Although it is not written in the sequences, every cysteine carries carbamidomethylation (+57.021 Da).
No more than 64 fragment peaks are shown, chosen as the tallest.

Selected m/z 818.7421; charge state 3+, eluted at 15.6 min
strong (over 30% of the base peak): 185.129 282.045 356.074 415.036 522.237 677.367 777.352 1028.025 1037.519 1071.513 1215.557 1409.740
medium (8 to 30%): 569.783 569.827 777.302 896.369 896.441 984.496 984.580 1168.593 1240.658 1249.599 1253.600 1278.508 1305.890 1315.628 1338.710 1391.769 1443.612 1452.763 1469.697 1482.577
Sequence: LAQSPTVEHIYVAPGNGGTACSPK
How sure: good, 90%
Competing matches: none found
Elemental formula: C106H168N30O35S
Precursor error: +1.5 ppm
Matched intensity: 29%
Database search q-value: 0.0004
Observed mass: 2453.204 Da
Residues whose order the peaks leave open: L1-A2, S4-Y11, P14-N16, T19-K24
Assignments:
  1071.513 y21(2+)
  1409.740 b13
  185.129 b2
  777.352 y8
  1215.557 y13
  896.441 b18(2+)
  1338.710 b12

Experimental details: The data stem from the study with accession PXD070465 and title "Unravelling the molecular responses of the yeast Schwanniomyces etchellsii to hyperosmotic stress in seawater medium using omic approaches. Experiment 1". Recorded for this sample: organism: Schwanniomyces etchellsii; strain: CECT 11406; material: yeast cells. enzyme=trypsin. Spectra were acquired on TripleTOF 6600+.